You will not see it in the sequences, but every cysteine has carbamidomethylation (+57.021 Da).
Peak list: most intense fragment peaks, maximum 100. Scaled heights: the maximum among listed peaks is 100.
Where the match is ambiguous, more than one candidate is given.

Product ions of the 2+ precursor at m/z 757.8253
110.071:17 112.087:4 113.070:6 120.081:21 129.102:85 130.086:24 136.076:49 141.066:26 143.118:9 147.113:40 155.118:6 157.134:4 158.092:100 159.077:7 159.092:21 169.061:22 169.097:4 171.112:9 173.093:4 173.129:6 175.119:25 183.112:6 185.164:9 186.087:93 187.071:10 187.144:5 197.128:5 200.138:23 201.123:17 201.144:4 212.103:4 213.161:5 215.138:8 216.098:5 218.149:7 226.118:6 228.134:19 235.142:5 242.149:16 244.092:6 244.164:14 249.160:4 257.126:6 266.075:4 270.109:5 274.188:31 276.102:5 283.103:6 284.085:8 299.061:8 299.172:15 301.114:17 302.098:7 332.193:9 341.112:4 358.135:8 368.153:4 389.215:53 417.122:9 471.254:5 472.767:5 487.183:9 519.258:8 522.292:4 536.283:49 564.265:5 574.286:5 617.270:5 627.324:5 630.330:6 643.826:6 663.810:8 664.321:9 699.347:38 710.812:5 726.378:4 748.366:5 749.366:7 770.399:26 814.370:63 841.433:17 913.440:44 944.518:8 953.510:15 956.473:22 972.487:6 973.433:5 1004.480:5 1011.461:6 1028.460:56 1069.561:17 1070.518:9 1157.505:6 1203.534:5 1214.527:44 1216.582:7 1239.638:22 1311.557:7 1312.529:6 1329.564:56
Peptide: NADGEDVDYFGGQK
Match confidence: almost certain
Other candidates: none in contention
PTMs: none
Mass error: +2.6 ppm
Explained intensity: 60%
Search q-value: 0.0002
Precursor neutral mass: 1513.636 Da
Order not fixed by the main ion series: N1-A2, G12-Q13
Annotated peaks: 120.08 = imm. F, 129.10 = y1-H2O, 130.09 = y1-NH3, 136.08 = imm. Y, 147.11 = y1, 158.09 = a2, 159.08 = internal-AD-CO, 169.06 = b2-NH3, 186.09 = b2, 187.07 = internal-AD, 244.09 = internal-ADG, 283.10 = b3-H2O, 284.09 = b3-NH3, 301.11 = b3, 302.10 = internal-DGE, 332.19 = y3, 341.11 = b4-NH3, 358.14 = b4, 389.22 = y4, 417.12 = internal-DGED, 487.18 = b5, 519.26 = y5-NH3, 536.28 = y5, 699.35 = y6, 814.37 = y7, 913.44 = y8, 1028.46 = y9, 1157.51 = y10, 1214.53 = y11, 1311.56 = y12-H2O, 1312.53 = y12-NH3, 1329.56 = y12

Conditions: Digestion: trypsin.